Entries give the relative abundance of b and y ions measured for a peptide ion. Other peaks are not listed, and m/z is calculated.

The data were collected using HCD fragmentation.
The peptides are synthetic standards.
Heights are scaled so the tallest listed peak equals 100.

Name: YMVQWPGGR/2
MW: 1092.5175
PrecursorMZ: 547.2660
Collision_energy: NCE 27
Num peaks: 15
193.6110 2 y4++
232.1404 1 y2
286.6506 2 y5++
289.1619 5 y3
295.1111 96 b2
350.6799 7 y6++
386.2146 93 y4
394.1795 18 b3
400.2141 14 y7++
465.7343 4 y8++
522.2381 10 b4
572.2939 90 y5
700.3525 81 y6
799.4210 100 y7
930.4614 12 y8

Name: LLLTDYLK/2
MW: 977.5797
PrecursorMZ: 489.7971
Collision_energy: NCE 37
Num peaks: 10
147.1128 44 y1
227.1754 81 b2
260.1969 60 y2
340.2595 2 b3
423.2602 59 y3
538.2871 34 y4
639.3348 72 y5
719.3974 2 b6
752.4189 100 y6
865.5029 25 y7

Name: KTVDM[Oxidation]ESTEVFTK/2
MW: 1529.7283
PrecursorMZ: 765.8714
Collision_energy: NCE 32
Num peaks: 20
147.1128 53 y1
230.1499 41 b2
248.1605 100 y2
329.2183 12 b3
395.2289 88 y3
444.2453 38 b4
494.2973 39 y4
623.3399 11 y5
720.3232 16 b6
724.3876 13 y6
811.4196 30 y7
940.4622 28 y8
1037.4456 57 b9
1087.4976 18 y9
1136.5140 58 b10
1202.5245 33 y10
1283.5824 28 b11
1301.5930 21 y11
1384.6301 16 b12
1402.6406 22 y12

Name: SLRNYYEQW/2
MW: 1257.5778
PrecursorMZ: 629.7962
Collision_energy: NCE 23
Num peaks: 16
201.1234 3 b2
205.0972 58 y1
333.1557 24 y2
357.2245 7 b3
399.2007 3 b6++
462.1983 6 y3
463.7220 17 b7++
471.2674 3 b4
527.7513 28 b8++
625.2617 4 y4
634.3307 21 b5
797.3940 51 b6
902.3679 1 y6
926.4366 75 b7
1054.4952 100 b8
1058.4690 5 y7

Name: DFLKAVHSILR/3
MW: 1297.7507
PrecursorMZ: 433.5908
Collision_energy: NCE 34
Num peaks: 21
175.1190 28 y1
263.1026 35 b2
288.2030 14 y2
313.1927 48 y5++
362.7269 12 y6++
376.1867 5 b3
398.2454 28 y7++
401.2871 22 y3
406.2267 6 b7++
449.7427 4 b8++
462.2929 78 y8++
488.3191 100 y4
504.2816 2 b4
518.8349 38 y9++
575.3188 11 b5
592.3691 2 y10++
625.3780 42 y5
674.3872 8 b6
724.4464 19 y6
795.4835 37 y7
923.5785 2 y8